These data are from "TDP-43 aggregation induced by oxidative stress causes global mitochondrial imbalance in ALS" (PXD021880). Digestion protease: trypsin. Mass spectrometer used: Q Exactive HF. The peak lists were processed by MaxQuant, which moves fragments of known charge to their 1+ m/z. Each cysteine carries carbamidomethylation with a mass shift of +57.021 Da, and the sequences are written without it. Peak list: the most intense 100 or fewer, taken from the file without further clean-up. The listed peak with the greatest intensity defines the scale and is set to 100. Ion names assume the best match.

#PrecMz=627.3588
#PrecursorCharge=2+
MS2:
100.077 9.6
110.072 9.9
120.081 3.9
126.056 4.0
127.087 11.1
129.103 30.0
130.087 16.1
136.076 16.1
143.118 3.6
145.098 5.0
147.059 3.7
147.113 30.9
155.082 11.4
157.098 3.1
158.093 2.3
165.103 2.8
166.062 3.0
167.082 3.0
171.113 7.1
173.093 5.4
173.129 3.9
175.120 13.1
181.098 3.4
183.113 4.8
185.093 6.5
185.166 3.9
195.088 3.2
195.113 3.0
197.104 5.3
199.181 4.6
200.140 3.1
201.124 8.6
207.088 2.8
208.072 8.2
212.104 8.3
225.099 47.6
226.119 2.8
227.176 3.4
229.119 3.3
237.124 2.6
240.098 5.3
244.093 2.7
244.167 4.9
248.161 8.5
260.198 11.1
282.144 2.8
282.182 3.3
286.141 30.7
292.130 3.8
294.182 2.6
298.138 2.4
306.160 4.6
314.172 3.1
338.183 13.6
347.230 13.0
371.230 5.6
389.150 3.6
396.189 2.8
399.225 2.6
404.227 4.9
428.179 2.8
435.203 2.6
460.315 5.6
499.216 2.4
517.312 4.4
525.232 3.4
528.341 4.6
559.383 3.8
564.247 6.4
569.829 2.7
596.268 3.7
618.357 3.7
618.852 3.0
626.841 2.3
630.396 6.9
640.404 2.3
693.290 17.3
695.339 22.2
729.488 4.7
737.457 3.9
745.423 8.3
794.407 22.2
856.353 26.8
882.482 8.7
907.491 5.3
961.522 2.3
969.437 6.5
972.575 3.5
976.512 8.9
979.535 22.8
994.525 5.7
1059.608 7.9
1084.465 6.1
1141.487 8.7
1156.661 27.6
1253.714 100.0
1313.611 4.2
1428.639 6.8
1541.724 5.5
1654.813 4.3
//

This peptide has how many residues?
Residue count: 12.

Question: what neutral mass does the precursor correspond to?
(m/z − 1.00728) × 2 = 1252.703 Da.

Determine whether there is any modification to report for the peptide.
No modification to report.

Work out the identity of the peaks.
* 1253.714 = p
* 147.113 = y1
* 129.103 = y1-H2O
* 1156.661 = y11
* 794.407 = b8
* 695.339 = b7
* 130.087 = y1-NH3
* 347.230 = y3
* 260.198 = y2
* 976.512 = b10-H2O
* 1059.608 = y10
* 994.525 = b10
* 460.315 = y4
* 907.491 = b9
* 729.488 = y7
* 559.383 = y5
* 618.357 = p-H2O 2+
* 596.268 = b6
* 972.575 = y9
* 525.232 = b5
* 195.113 = b2
* 282.144 = b3
* 428.179 = PSNE internal
* 396.189 = b4
* 569.829 = y11-H2O 2+
* 399.225 = EAVV internal
* 499.216 = PSNEA internal

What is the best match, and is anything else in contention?
PPSNEAVVLSIK (firm, 99%)

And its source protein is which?
ATP-dependent DNA/RNA helicase DHX36 (Dhx36, Q8VHK9), residues 654 to 665.

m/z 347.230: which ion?
m/z 347.230 = y3; the last 3 residues (SIK), charge 1+.

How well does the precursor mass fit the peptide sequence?
Expected m/z 627.3586; deviation +0.3 ppm.

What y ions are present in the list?
y1, y2, y3, y4, y5, y7, y9, y10 and y11.